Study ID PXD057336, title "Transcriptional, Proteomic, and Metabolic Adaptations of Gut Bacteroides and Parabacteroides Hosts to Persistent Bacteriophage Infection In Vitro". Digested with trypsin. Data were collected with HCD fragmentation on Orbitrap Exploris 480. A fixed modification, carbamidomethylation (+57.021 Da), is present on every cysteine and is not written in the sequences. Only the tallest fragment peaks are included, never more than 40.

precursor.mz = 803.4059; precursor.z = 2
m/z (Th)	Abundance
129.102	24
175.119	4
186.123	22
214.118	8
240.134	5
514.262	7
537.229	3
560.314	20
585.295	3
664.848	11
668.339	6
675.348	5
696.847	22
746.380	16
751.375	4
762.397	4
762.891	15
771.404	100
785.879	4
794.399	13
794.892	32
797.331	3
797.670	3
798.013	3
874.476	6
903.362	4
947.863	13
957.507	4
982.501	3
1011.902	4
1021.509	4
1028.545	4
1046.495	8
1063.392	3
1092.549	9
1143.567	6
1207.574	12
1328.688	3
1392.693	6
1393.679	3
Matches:
1. NVGKDAM[Oxidation]KADGTINR (99%)
Intensity explained: 76%; Residues the ladder does not order: N1-V2, G11-N14
Peaks accounted for:
* 175.119 = y1+ +R
* 560.314 = y5+
* 675.348 = y6+ +D
* 746.380 = y7+ +A
* 874.476 = y8+ +K
* 1021.509 = y9+ +M[Oxidation]
* 1092.549 = y10+ +A
* 1207.574 = y11+ +D
* 668.339 = y12++ +K
* 1392.693 = y13+ +G
* 696.847 = y13++
* 214.118 = b2+ +NV
* 514.262 = b5+ +GKD
* 585.295 = b6+ +A
* 1046.495 = b10+
* 957.507 = y9-CH4SO+
* 1028.545 = y10-CH4SO+
* 1328.688 = y13-CH4SO+
* 664.848 = y13-CH4SO++
* 982.501 = b10-CH4SO+
* 186.123 = a2+
* 771.404 = p-CH4SO++
* 794.399 = p-H2O++
* 794.892 = p-NH3++